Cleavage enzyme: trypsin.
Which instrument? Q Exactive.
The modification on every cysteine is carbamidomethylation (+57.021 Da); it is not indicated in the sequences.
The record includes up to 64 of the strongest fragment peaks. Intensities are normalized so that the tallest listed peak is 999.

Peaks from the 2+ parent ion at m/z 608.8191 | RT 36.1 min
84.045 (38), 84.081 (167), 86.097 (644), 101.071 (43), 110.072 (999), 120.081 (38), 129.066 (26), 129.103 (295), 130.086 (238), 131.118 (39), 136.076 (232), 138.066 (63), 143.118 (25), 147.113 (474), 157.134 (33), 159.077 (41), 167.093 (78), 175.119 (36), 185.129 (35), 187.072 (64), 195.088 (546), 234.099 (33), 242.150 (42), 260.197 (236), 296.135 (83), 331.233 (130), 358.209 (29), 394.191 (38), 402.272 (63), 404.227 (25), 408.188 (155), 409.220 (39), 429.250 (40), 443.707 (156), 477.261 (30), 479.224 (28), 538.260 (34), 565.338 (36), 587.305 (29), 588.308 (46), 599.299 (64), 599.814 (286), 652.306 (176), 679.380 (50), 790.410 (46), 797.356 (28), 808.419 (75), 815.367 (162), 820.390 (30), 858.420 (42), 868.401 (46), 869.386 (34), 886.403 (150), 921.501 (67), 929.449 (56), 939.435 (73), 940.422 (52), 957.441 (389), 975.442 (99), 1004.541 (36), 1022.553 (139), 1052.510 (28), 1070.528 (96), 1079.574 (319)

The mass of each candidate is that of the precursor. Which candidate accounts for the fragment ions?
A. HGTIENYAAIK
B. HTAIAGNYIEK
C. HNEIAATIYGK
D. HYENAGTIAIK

Select A (HGTIENYAAIK). Matching the b and y ions to the spectrum gives 22 for A, 3 for B, 3 for C and 9 for D.

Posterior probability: 99%
Fragment matches: [(84.045, "imm E-H2O"), (84.081, "imm K-NH3"), (86.097, "imm L/I"), (110.072, "imm H"), (129.103, "y1-H2O"), (130.086, "y1-NH3"), (136.076, "imm Y"), (147.113, "y1"), (157.134, "int. AI-CO"), (159.077, "int. GT"), (167.093, "a2"), (185.129, "int. AI"), (195.088, "b2"), (260.197, "y2"), (296.135, "b3"), (331.233, "y3"), (402.272, "y4"), (408.188, "b7++"), (409.220, "b4"), (443.707, "b8++"), (479.224, "b9++"), (538.260, "b5"), (565.338, "y5"), (599.814, "parent-H2O++"), (652.306, "b6"), (679.380, "y6"), (790.410, "y7-H2O"), (797.356, "b7-H2O"), (808.419, "y7"), (815.367, "b7"), (868.401, "b8-H2O"), (869.386, "b8-NH3"), (886.403, "b8"), (921.501, "y8"), (929.449, "a9"), (939.435, "b9-H2O"), (940.422, "b9-NH3"), (957.441, "b9"), (1004.541, "y9-H2O"), (1022.553, "y9"), (1052.510, "b10-H2O"), (1070.528, "b10"), (1079.574, "y10")]